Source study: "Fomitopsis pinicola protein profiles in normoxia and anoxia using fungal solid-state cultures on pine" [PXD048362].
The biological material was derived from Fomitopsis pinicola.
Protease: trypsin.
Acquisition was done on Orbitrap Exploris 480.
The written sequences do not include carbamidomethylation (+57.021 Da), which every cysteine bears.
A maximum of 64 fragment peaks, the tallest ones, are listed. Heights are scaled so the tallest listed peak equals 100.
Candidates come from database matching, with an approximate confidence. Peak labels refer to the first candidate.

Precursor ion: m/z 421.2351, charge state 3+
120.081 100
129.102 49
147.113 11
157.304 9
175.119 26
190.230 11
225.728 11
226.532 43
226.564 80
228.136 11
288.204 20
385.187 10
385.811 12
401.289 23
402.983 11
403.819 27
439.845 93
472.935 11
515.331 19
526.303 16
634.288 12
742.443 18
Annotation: 120.081 imm F | 175.119 y1 | 401.289 y3 | 288.204 y2 | 515.331 y4 | 634.288 b5
Candidates, best first:
1. FDKENLNILR, probability 99%
Chemical formula: C56H92N16O17 | Theoretical neutral mass: 1260.6826 Da | Intensity explained: 32% | Neutral mass: 1260.683 Da | Order not shown by the fragments: F1-N5